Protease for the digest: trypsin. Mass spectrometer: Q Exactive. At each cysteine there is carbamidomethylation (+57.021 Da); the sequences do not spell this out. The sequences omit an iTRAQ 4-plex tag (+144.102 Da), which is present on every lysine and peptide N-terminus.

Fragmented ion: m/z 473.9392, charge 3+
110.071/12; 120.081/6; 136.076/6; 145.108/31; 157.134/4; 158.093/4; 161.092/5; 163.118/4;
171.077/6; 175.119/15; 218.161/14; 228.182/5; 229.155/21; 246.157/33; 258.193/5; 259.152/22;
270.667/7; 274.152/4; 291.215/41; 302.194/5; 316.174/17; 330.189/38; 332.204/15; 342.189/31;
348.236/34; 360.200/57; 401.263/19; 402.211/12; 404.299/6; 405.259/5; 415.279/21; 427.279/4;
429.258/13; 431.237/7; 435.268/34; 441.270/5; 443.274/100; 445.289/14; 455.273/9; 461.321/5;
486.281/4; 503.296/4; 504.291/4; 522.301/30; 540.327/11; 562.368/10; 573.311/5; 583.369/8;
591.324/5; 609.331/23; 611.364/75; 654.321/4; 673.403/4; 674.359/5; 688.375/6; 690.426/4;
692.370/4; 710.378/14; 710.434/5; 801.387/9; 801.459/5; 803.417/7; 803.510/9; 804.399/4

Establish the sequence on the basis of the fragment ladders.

For precursor m/z 473.9392 and charge 3+: neutral mass 1418.796 Da.

y-ion ladder, read starting at the C-terminus, from H2O plus a proton (19.018):
y1 291.215: +272.197 = K(+144.10)
y2 348.236: +57.021 = G
y3 435.268: +87.032 = S
y4 522.301: +87.033 = S
y5 609.331: +87.030 = S
y6 710.378: +101.047 = T
Remainder from the last y ion to MH+: 709.43 = a gap of unknown composition

The b-ion series, read from the N-terminus, with a start of 1.007 (one proton):
b2 330.189: +329.182 = tentatively A + N, or G + Q, after taking off the terminal +144.10, order unknown
b3 443.274: +113.085 = L/I
b4 540.327: +97.053 = P
b5 611.364: +71.037 = A
b6 710.434: +99.070 = V

These singly charged ions give only part of the sequence: [329.182 Da]LPAVTSSSGK. Mass does not tell L from I, so L stands for either.

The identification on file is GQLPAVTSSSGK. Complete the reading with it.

329.182 = (itraq4)-GQ (calculated 329.182)
Peptide mass: 1418.797 Da (calculated).

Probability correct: 99%
Interpreted peaks: 145.108 [tag ion] | 291.215 [y1+] | 302.194 [a2+] | 330.189 [b2+] | 348.236 [y2+] | 415.279 [a3+] | 435.268 [y3+] | 443.274 [b3+] | 504.291 [y4-H2O+] | 522.301 [y4+] | 540.327 [b4+] | 583.369 [a5+] | 591.324 [y5-H2O+] | 609.331 [y5+] | 611.364 [b5+] | 692.370 [y6-H2O+] | 710.378 [y6+] | 710.434 [b6+]